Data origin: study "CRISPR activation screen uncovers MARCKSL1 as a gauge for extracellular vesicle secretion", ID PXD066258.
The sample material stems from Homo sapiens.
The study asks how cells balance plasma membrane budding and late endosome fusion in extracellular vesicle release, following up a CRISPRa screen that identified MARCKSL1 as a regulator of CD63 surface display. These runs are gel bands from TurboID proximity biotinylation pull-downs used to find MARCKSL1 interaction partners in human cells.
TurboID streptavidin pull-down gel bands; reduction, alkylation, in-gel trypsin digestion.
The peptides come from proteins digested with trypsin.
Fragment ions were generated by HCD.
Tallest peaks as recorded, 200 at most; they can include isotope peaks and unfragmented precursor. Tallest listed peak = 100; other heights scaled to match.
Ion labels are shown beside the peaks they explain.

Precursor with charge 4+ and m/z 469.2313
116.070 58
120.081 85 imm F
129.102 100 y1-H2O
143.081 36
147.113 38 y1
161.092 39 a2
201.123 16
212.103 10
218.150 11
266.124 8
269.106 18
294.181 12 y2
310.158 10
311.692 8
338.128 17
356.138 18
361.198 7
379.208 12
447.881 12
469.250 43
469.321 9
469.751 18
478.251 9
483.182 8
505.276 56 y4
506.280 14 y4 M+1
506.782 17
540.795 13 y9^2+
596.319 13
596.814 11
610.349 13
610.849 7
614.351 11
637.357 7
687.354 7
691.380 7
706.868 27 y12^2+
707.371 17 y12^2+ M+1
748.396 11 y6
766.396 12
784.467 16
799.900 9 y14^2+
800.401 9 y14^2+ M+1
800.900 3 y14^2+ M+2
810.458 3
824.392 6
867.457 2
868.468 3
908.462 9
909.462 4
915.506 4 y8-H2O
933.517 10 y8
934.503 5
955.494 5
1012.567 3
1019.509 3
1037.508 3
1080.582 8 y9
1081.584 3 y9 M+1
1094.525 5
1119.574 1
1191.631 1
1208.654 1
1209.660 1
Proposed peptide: STSGEGFQFGKKDPNFK
Conf.: 99%
Lower-ranked matches: nothing close
Formula: C84H124N22O27
Monoisotopic mass: 1872.9006 Da
Precursor error: -2.4 ppm
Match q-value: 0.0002
Residues whose order the peaks leave open: S1-S3, G4-E5, G6-Q8, G10-K11, K12-D13, P14-N15